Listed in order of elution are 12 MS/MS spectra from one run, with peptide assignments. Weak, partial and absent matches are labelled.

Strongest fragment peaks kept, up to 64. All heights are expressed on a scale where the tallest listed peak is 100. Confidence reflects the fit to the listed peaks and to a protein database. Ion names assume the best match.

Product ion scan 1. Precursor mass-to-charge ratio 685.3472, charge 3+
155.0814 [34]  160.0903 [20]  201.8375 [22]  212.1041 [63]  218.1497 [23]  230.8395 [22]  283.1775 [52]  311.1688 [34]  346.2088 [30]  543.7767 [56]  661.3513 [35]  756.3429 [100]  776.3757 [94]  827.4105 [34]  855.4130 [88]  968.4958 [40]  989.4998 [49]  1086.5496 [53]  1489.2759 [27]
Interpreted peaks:
m/z 218.15: y2 +AK
m/z 346.21: y4 +GA
m/z 661.35: y7 +TVD
m/z 776.38: y8 +N[Deamidated]
m/z 989.50: y11 +GGV
m/z 1086.55: y12 +P
m/z 543.78: y12^2+
m/z 756.34: b8
m/z 855.41: b9 +V
m/z 968.50: b10 +L
m/z 155.08: internal-PG
m/z 212.10: internal-PGG
Leading candidate: YAHAQGGAVLPGGVN[Deamidated]TVDGAAK
Estimated probability: 90%
Molecular formula: C89H140N26O30; Order not shown by the fragments: Y1-A8, G12-V14, T16-D18, G19-A20, A21-K22

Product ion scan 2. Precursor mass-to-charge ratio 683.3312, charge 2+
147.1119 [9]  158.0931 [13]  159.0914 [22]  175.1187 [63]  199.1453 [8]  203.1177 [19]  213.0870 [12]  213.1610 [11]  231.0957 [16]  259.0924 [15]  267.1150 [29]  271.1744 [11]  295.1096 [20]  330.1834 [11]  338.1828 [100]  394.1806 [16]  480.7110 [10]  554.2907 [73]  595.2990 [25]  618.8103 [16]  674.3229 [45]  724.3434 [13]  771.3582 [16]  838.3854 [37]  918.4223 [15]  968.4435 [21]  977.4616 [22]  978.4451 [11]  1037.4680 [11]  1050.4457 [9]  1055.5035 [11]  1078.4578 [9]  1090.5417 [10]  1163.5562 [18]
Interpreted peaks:
m/z 175.12: y1 +R
m/z 595.30: y4 +FC[Carbamidomethyl]I
m/z 724.34: y5 +E
m/z 838.39: y6 +N
m/z 554.29: y8^2+ +IR
m/z 618.81: y9^2+ +E
m/z 259.09: b2 +EE
m/z 771.36: b6
m/z 918.42: b7 +F
m/z 1078.46: b8 +C[Carbamidomethyl]
m/z 158.09: y1-17
m/z 271.17: y2-17
m/z 977.46: y7-17
m/z 1090.54: y8-17
m/z 231.10: a2
m/z 674.32: p-18^2+
Leading candidate: EEIRNEFC[Carbamidomethyl]IR
Estimated probability: 99%
Molecular formula: C57H92N18O19S; Order not shown by the fragments: I3-R4

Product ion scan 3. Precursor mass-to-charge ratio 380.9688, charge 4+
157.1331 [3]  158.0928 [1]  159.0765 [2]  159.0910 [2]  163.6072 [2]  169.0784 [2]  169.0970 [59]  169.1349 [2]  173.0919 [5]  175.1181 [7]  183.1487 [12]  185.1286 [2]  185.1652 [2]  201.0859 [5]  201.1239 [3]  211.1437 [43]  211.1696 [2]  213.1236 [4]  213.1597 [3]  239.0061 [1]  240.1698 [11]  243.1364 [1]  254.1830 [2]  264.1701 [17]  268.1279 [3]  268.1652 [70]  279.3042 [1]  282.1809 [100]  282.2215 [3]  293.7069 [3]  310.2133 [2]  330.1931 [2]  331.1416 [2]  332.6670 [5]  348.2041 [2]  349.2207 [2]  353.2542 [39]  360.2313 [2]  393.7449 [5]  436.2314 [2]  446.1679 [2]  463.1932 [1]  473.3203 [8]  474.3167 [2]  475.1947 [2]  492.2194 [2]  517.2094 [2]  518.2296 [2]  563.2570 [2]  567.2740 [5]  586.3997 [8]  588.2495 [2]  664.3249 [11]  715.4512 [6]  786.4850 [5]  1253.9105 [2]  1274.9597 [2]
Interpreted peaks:
m/z 175.12: y1 +R
m/z 360.23: y2 +K[Carbamidomethyl]
m/z 473.32: y3 +L
m/z 586.40: y4 +I
m/z 293.71: y4^2+
m/z 715.45: y5 +E
m/z 786.49: y6 +A
m/z 393.74: y6^2+
m/z 158.09: y1-17
m/z 349.22: y5-18^2+
m/z 463.19: b4-17
Leading candidate: NLHDAAIAEILK[Carbamidomethyl]R
Estimated probability: 40%

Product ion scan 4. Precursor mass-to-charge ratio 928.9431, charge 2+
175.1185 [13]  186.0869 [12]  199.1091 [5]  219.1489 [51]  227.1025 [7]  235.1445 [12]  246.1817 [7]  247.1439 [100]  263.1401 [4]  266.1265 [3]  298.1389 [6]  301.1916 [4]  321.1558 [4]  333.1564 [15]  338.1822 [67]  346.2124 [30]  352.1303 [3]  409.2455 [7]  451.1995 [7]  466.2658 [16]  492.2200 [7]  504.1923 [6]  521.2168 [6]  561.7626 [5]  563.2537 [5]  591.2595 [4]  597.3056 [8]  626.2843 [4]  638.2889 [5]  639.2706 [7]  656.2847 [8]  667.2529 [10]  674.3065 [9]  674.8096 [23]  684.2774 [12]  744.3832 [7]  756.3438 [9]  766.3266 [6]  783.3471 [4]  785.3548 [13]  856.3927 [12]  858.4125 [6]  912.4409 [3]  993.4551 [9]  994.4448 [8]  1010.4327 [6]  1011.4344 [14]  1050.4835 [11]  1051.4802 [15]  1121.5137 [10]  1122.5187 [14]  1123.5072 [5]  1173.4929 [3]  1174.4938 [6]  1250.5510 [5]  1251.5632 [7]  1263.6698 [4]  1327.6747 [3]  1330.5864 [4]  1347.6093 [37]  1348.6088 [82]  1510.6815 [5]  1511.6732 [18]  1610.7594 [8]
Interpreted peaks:
m/z 175.12: y1 +R
m/z 338.18: y2 +Y
m/z 638.29: y5 +NAD
m/z 785.35: y6 +F
m/z 856.39: y7 +A
m/z 993.46: y8 +H
m/z 1050.48: y9 +G
m/z 1121.51: y10 +A
m/z 1250.55: y11 +E
m/z 1347.61: y12 +P
m/z 674.31: y12^2+
m/z 1510.68: y13 +Y
m/z 247.14: b2 +FV
m/z 346.21: b3 +V
m/z 321.16: y2-17
m/z 1330.59: y12-17
m/z 219.15: a2
m/z 186.09: internal-NA
m/z 199.11: internal-PE-28
m/z 227.10: internal-PE
m/z 235.14: internal-VY-28
m/z 263.14: internal-VY
m/z 266.13: internal-AGH
m/z 298.14: internal-PEA
m/z 333.16: internal-AFN
m/z 492.22: internal-PEAGH
m/z 563.25: internal-PEAGHA
m/z 674.81: y12^2+ iso1
m/z 1051.48: y9 iso1
m/z 1122.52: y10 iso1
m/z 1251.56: y11 iso1
m/z 1348.61: y12 iso1
m/z 1511.67: y13 iso1
Leading candidate: FVVYPEAGHAFNADYR with an M+1 precursor
Estimated probability: 99%
Molecular formula: C87H118N22O24; Order not shown by the fragments: F1-V2, N12-D14

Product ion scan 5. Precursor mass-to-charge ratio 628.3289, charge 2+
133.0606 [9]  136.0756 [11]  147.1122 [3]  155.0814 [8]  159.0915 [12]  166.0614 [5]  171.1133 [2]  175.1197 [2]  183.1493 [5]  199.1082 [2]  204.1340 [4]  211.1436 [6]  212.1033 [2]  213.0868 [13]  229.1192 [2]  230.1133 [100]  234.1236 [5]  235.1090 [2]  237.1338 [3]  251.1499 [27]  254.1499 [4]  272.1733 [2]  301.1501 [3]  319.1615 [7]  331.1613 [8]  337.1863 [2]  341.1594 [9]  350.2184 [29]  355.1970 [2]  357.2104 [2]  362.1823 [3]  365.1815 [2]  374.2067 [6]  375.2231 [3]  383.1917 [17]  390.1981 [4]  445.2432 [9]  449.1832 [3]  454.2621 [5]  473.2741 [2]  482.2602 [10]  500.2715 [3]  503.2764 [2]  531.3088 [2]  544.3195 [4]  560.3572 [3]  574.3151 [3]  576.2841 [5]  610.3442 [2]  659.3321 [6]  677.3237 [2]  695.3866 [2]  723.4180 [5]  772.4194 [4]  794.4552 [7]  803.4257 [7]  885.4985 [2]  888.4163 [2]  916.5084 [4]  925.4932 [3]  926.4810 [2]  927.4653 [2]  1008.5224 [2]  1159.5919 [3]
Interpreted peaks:
m/z 133.06: y1 +N
m/z 230.11: y2 +P
m/z 331.16: y3 +T
m/z 251.15: b2 +IH
m/z 350.22: b3 +V
m/z 560.36: b5 +PI
m/z 723.42: b6 +Y
m/z 794.46: b7 +A
m/z 925.49: b8 +M
m/z 212.10: y2-18
m/z 213.09: y2-17
m/z 171.11: internal-TP-28
m/z 183.15: internal-PI-28
m/z 199.11: internal-TP
m/z 211.14: internal-PI
m/z 235.11: internal-YA
m/z 237.13: internal-HV
m/z 374.21: internal-PIY
m/z 445.24: internal-PIYA
m/z 473.27: internal-VPIY
m/z 576.28: internal-PIYAM
m/z 136.08: imm. Y
Leading candidate: IHVPIYAMTPN
Estimated probability: 99%
Molecular formula: C58H90N14O15S; Order not shown by the fragments: I1-H2, P4-I5

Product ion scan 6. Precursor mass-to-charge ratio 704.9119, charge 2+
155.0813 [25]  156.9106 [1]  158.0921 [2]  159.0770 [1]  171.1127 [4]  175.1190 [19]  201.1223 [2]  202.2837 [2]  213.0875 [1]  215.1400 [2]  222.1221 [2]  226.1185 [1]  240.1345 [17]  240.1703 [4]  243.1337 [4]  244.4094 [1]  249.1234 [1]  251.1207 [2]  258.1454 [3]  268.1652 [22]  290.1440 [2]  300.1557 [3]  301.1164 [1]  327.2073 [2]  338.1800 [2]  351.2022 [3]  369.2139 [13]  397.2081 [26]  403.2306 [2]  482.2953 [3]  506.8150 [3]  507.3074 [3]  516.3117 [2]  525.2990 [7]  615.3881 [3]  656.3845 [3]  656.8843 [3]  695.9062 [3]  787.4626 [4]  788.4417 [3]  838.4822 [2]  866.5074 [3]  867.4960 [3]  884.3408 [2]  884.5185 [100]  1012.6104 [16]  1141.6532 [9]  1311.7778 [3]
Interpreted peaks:
m/z 175.12: y1 +R
m/z 290.14: y2 +D
m/z 403.23: y3 +I
m/z 516.31: y4 +L
m/z 615.39: y5 +V
m/z 787.46: y7 +AT
m/z 884.52: y8 +P
m/z 1012.61: y9 +K
m/z 506.82: y9^2+
m/z 1141.65: y10 +E
m/z 1311.78: y12 +GL
m/z 656.38: y12^2+
m/z 155.08: b2 +PG
m/z 268.17: b3 +L
m/z 397.21: b4 +E
m/z 525.30: b5 +K
m/z 158.09: y1-17
m/z 866.51: y8-18
m/z 867.50: y8-17
m/z 240.17: a3
m/z 369.21: a4
m/z 695.91: p-18^2+
m/z 171.11: internal-GL
m/z 201.12: internal-TV
m/z 215.14: internal-LE-28
m/z 240.13: internal-EK-18
m/z 243.13: internal-LE
m/z 258.15: internal-EK
m/z 300.16: internal-GLE
m/z 482.30: internal-PATVL
m/z 656.88: y12^2+ iso1
Leading candidate: PGLEKPATVLIDR
Estimated probability: 99%
Molecular formula: C63H109N17O19; Order not shown by the fragments: A7-T8

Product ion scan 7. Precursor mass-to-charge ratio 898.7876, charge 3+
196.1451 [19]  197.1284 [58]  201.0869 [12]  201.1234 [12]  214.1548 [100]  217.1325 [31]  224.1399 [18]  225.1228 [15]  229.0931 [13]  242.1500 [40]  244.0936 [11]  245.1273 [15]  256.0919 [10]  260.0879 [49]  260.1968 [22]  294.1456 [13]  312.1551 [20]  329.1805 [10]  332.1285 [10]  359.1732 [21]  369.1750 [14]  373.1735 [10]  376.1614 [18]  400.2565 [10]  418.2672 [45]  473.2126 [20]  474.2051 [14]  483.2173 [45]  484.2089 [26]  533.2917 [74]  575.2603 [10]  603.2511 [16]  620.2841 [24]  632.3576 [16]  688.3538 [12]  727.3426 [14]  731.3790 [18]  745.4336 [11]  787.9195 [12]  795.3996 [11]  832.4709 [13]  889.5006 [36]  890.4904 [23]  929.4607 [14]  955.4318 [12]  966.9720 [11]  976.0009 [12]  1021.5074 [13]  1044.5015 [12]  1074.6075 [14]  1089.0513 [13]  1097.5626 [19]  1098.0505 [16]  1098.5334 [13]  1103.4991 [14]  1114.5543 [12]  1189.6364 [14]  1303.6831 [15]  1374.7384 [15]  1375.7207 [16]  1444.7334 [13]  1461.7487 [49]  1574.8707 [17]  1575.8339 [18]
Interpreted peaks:
m/z 260.20: y2 +IK
m/z 418.27: y4 +GT
m/z 1074.61: y10
m/z 1189.64: y11 +D
m/z 1303.68: y12 +N
m/z 1374.74: y13 +A
m/z 1461.75: y14 +S
m/z 731.38: y14^2+
m/z 787.92: y15^2+ +I
m/z 1097.56: y20^2+
m/z 242.15: b2 +QL
m/z 329.18: b3 +S
m/z 400.26: y4-18
m/z 201.12: y4-17^2+
m/z 1444.73: y14-17
m/z 966.97: y18-17^2+
m/z 1089.05: y20-17^2+
m/z 224.14: b2-18
m/z 225.12: b2-17
m/z 312.16: b3-17
m/z 369.18: b4-17
m/z 483.22: b5-18
m/z 484.21: b5-17
m/z 727.34: b7-18
m/z 955.43: b9-18
m/z 214.15: a2
m/z 217.13: internal-PF-28
m/z 229.09: internal-NN
m/z 245.13: internal-PF
m/z 260.09: internal-SGD
m/z 359.17: internal-PFN
m/z 373.17: internal-LSGD
m/z 376.16: internal-FNN
m/z 473.21: internal-PFNN
m/z 620.28: internal-PFNNF
Leading candidate: QLSGDPFNNFISANDK[Carboxymethyl]GSLVNGTIK
Estimated probability: 30%

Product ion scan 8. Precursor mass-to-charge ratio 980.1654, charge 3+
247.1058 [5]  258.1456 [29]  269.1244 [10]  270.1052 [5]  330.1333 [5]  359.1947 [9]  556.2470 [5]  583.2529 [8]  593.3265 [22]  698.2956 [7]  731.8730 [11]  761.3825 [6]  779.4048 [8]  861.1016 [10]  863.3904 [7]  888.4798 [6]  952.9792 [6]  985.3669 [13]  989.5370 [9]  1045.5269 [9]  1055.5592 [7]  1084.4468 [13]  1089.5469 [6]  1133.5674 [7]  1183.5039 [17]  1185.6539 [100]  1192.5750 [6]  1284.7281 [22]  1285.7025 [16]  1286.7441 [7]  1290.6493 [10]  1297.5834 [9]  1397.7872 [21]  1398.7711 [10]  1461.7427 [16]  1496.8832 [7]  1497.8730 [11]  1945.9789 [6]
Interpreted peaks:
m/z 888.48: y7
m/z 1185.65: y10 +PSL
m/z 593.33: y10^2+
m/z 1284.73: y11 +V
m/z 1397.79: y12 +I
m/z 1496.88: y13 +V
m/z 1290.65: y23^2+
m/z 258.15: b3 +SVA
m/z 359.19: b4 +T
m/z 269.12: internal-PGN
m/z 330.13: internal-DDV
m/z 698.30: internal-PGNWQD
Leading candidate: SVATPGNWQDGDDVVIVPSLKDEEVIR
Estimated probability: 90%
Molecular formula: C128H204N34O45; Order not shown by the fragments: S1-A3, P5-V14, P18-L20, K21-R27

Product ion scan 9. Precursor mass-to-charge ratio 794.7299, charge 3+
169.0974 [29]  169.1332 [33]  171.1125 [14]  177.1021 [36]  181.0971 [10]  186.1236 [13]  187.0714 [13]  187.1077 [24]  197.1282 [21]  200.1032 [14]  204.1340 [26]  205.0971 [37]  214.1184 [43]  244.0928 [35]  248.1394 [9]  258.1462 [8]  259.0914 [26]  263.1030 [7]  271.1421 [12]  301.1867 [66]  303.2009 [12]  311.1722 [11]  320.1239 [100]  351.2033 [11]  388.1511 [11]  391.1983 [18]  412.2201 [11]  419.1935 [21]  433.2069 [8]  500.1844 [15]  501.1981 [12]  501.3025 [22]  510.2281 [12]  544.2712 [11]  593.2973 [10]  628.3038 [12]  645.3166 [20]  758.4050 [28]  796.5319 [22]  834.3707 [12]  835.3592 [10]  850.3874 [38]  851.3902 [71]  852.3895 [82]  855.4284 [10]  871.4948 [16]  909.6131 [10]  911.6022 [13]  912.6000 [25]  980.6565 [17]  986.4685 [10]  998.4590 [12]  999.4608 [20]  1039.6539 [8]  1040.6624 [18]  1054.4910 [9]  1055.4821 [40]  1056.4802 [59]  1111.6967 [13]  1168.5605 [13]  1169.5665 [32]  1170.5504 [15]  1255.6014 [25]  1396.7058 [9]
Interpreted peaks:
m/z 204.13: y2 +GK
m/z 301.19: y3 +P
m/z 544.27: y5 +NE
m/z 645.32: y6 +T
m/z 758.41: y7 +L
m/z 871.49: y8 +I
m/z 1396.71: y12
m/z 200.10: b2 +[Carbamidomethyl]-AA
m/z 271.14: b3 +A
m/z 986.47: b10
m/z 186.12: y2-18
m/z 187.11: y2-17
m/z 412.22: y4-18
m/z 1055.48: b11-18
m/z 1056.48: b11-17
m/z 214.12: internal-AAA
m/z 244.09: internal-GAD
Leading candidate: [Carbamidomethyl]-AAAAGADWSKSFYQILTNEPGK
Estimated probability: 20%
Not ruled out: AAAAGADWSK[Carbamidomethyl]SFYQILTNEPGK (15%)
Localization is not certain.

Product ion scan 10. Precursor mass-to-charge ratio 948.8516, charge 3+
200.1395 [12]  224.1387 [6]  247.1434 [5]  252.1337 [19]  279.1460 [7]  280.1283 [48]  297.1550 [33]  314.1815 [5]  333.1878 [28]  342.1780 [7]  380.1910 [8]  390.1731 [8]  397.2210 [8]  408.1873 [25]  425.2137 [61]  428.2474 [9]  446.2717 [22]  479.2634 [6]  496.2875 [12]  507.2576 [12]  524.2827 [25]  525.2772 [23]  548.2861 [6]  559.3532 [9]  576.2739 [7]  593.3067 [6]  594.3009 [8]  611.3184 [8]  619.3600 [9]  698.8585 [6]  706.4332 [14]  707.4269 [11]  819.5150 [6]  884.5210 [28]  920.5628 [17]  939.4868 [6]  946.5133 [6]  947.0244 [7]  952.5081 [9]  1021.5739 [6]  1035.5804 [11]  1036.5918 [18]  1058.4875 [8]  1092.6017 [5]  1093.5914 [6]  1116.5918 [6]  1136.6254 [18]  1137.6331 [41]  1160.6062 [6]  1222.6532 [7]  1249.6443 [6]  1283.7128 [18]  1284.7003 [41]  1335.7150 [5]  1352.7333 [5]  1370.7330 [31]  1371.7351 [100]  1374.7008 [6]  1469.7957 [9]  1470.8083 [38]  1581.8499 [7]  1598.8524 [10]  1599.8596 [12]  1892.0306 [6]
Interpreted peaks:
m/z 884.52: y8
m/z 1021.57: y9 +H
m/z 1092.60: y10 +A
m/z 1892.03: y17
m/z 946.51: y17^2+
m/z 200.14: b2 +AK
m/z 428.25: b4 +LD
m/z 952.51: b9
m/z 525.28: b10^2+ +P
m/z 1249.64: b12 +AE
m/z 698.86: b13^2+ +F
Leading candidate: AKLDPAQLDPAEFLIEAHPASQQLLK with an M+1 precursor
Estimated probability: 90%
Molecular formula: C129H207N33O39; Order not shown by the fragments: A1-K2, L3-D4, P5-D9, A11-E12, L14-E16, P19-K26

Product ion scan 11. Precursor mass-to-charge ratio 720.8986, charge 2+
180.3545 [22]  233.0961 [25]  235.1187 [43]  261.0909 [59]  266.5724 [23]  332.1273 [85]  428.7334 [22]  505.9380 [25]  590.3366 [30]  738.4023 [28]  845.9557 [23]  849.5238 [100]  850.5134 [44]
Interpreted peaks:
m/z 849.52: y7
m/z 261.09: b2 +ME
m/z 332.13: b3 +A
m/z 233.10: a2
m/z 235.12: internal-PH
Leading candidate: MEAFLPHLLELK
Estimated probability: 75%

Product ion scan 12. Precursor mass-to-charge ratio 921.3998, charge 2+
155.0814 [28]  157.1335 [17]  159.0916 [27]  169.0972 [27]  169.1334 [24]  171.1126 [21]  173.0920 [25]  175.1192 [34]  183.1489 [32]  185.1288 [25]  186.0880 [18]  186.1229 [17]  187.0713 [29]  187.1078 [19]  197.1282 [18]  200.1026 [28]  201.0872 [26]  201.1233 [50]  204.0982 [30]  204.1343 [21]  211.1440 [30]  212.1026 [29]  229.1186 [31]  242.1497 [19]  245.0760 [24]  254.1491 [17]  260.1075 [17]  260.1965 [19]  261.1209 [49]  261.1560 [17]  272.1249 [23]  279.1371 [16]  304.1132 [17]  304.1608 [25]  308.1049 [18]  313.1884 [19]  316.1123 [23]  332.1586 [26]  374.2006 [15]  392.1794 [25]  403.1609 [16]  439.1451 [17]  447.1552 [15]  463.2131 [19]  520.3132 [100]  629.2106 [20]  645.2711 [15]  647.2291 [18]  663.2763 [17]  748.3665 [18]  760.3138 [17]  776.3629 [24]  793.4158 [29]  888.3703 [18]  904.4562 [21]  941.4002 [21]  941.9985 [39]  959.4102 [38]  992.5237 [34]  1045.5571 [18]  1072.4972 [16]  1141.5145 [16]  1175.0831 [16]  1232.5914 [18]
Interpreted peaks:
m/z 204.10: y2 +AN
m/z 261.12: y3 +G
m/z 332.16: y4 +A
m/z 201.09: b2 +EA
m/z 447.16: b4 +MD
m/z 647.23: b6 +EA
m/z 760.31: b7 +L
m/z 888.37: b8 +Q
m/z 959.41: b9 +A
m/z 1072.50: b10 +L
m/z 186.09: y2-18
m/z 187.07: y2-17
m/z 941.40: b9-18
m/z 173.09: a2
m/z 200.10: internal-AGA
m/z 260.11: internal-MAG
m/z 313.19: internal-ALQ
m/z 316.11: internal-DEA
m/z 439.15: internal-C[Carbamidomethyl]FM
Leading candidate: EAMDEALQALC[Carbamidomethyl]FMAGAN
Estimated probability: 98%
Molecular formula: C76H120N20O27S3; Order not shown by the fragments: E1-A2, M3-D4, E5-A6, C11-M13, A16-N17

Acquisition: Organism(s): Cupriavidus metallidurans CH34. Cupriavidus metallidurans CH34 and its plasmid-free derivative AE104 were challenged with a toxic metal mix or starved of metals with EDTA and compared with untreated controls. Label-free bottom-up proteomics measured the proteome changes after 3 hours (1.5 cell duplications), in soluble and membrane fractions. Conditions of this sample: medium: Tris-buffered mineral salt medium with sodium gluconate. The peptides come from proteins digested with trypsin. MS/MS on Orbitrap Exploris 480, fragmentation by HCD.